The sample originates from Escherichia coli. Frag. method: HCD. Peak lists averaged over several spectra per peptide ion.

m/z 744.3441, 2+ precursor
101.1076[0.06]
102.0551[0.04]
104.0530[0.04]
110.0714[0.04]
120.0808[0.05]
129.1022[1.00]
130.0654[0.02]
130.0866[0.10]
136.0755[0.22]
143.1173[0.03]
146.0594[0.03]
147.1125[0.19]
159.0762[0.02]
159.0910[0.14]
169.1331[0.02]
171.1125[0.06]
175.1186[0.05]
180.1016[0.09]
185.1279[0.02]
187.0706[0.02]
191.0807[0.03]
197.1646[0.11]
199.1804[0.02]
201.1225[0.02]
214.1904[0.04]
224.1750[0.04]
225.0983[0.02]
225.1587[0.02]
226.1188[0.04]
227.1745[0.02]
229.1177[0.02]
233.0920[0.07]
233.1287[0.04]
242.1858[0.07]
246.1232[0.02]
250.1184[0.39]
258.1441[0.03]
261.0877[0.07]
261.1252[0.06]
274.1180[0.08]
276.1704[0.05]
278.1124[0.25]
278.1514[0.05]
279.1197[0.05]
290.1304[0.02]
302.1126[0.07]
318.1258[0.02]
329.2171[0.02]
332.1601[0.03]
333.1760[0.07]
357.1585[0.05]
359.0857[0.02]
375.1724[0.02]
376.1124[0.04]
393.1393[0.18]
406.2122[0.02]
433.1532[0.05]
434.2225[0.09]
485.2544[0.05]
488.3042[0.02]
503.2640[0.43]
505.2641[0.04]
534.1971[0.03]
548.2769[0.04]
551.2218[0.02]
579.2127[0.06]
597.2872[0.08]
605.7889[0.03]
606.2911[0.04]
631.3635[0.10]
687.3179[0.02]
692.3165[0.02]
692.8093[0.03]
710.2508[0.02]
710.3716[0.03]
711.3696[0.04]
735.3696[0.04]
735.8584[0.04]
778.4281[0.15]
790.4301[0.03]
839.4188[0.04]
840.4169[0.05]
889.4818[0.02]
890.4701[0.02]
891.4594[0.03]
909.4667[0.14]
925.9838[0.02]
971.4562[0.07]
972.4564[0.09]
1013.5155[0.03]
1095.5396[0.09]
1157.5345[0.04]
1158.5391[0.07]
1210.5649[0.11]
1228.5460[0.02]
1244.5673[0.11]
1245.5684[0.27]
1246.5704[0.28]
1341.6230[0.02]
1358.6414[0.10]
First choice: NYDWMFKPGAMK
Confidence: secure
PTMs: none; Formula: C69H98N16O17S2; Theoretical neutral mass: 1486.6737 Da; Share of listed intensity explained: 61%; Bond coverage: 10 of 11; Protein: Glycerophosphodiester phosphodiesterase, periplasmic (glpQ, P09394); Residues: 257-268
Fragment assignments: 101.1076 [immonium K]; 104.0530 [immonium M]; 120.0808 [immonium F]; 129.1022 [y1-H2O]; 130.0866 [y1-NH3]; 136.0755 [immonium Y]; 147.1125 [y1]; 159.0910 [immonium W]; 226.1188 [internal-PGA]; 250.1184 [a2]; 261.0877 [b2-NH3]; 261.1252 [y2-NH3]; 274.1180 [internal-DW-CO]; 276.1704 [internal-FK]; 278.1124 [b2]; 278.1514 [y2]; 279.1197 [internal-MF]; 290.1304 [internal-WM-CO]; 302.1126 [internal-DW]; 318.1258 [internal-WM]; 332.1601 [y3-NH3]; 357.1585 [internal-PGAM]; 376.1124 [b3-NH3]; 393.1393 [b3]; 406.2122 [y4]; 433.1532 [internal-DWM]; 503.2640 [y5]; 548.2769 [y9(2+)]; 551.2218 [a4]; 579.2127 [b4]; 597.2872 [y10-NH3(2+)]; 631.3635 [y6]; 687.3179 [y11(2+)]; 710.2508 [b5]; 778.4281 [y7]; 909.4667 [y8]; 1095.5396 [y9]; 1210.5649 [b10]